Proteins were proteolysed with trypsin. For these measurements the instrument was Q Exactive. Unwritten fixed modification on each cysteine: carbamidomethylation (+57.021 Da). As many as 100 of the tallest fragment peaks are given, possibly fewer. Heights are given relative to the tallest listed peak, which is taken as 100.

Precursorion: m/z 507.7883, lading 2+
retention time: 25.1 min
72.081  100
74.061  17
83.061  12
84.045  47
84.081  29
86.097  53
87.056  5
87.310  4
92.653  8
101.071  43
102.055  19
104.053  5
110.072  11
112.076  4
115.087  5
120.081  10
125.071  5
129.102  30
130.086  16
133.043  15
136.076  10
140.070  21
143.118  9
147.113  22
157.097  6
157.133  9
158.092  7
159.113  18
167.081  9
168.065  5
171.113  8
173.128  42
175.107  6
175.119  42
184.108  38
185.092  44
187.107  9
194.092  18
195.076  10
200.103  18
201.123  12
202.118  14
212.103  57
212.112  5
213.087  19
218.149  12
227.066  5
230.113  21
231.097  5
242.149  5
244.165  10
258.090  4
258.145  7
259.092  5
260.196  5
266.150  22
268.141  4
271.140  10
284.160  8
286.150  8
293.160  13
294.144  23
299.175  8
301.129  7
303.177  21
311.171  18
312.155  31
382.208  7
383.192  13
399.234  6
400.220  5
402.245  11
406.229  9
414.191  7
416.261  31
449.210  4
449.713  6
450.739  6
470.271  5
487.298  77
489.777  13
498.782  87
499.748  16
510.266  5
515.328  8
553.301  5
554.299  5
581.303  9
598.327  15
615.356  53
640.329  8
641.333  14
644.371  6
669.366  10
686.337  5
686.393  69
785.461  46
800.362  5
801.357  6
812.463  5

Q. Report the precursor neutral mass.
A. The value is 1013.562 Da, the product of (m/z − 1.00728) and 2.

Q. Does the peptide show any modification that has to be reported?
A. No reportable modification.

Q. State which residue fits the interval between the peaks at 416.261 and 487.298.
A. Taking the difference yields 71.037, in agreement with alanine (A), residue mass 71.037.

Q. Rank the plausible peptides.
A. {"QTVAQAIQR": 0.99}

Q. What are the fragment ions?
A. 175.119 is y1, 303.177 is y2, 416.261 is y3, 487.298 is y4, 615.356 is y5, 686.393 is y6, 785.461 is y7, 230.113 is b2, 400.220 is b4, 158.092 is y1-17, 286.150 is y2-17, 399.234 is y3-17, 470.271 is y4-17, 598.327 is y5-17, 669.366 is y6-17, 212.103 is b2-18, 213.087 is b2-17, 311.171 is b3-18, 312.155 is b3-17, 382.208 is b4-18, 383.192 is b4-17, 510.266 is b5-18, 581.303 is b6-18, 101.071 is a1, 202.118 is a2, 498.782 is prec-18^2, 143.118 is VA-28 internal, 171.113 is VA internal, 173.128 is TV-28 internal, 200.103 is AQ internal, 201.123 is TV internal, 242.149 is IQ internal, 271.140 is AQA internal, 72.081 is immonium V, 74.061 is immonium T, 84.045 is immonium Q-17, 86.097 is immonium L/I

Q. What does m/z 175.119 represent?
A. m/z 175.119: y1, the last residue (R), charge 1+.